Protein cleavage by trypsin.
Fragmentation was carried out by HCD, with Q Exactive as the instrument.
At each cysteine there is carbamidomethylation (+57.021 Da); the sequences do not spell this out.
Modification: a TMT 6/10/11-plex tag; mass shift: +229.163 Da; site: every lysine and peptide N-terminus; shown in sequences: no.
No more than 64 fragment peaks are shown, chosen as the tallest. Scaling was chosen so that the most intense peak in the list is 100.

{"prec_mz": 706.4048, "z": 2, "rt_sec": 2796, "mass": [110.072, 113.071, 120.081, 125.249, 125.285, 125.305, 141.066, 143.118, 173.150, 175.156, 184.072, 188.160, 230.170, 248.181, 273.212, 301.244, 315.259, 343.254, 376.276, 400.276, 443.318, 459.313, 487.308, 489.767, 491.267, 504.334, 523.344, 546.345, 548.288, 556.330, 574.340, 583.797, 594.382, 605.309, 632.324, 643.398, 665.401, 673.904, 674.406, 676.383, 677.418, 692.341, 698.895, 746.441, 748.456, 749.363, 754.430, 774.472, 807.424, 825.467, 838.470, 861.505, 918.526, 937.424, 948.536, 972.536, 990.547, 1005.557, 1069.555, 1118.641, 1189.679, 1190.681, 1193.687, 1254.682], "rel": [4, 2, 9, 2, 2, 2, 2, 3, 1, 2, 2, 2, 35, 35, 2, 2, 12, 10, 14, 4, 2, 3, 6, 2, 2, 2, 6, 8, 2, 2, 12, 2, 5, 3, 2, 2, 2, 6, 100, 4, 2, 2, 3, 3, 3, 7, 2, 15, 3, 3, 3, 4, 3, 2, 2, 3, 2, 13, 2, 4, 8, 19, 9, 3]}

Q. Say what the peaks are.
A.
* 376.276 = y1 +K
* 523.344 = y2 +F
* 594.382 = y3 +A
* 838.470 = y5 +PM(+15.99)
* 1069.555 = y8 +GSS
* 343.254 = b1 +I
* 400.276 = b2 +G
* 487.308 = b3 +S
* 574.340 = b4 +S
* 677.418 = y4-CH4SO
* 774.472 = y5-CH4SO
* 861.505 = y6-CH4SO
* 948.536 = y7-CH4SO
* 1005.557 = y8-CH4SO
* 556.330 = b4-H2O
* 754.430 = b6-CH4SO
* 825.467 = b7-CH4SO
* 972.536 = b8-CH4SO
* 315.259 = a1
* 459.313 = a3
* 546.345 = a4
* 674.406 = precursor-CH4SO^2
* 120.081 = Imm-F
* 230.170 = tag ion

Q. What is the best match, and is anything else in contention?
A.
1. IGSSPM(+15.99)AFK | very strong, 99%

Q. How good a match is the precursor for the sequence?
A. Calculated m/z 706.4046 implies an error of +0.3 ppm.

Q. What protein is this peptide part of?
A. Transgelin (TAGLN, A0A8C5FFR2), residues 86 to 94.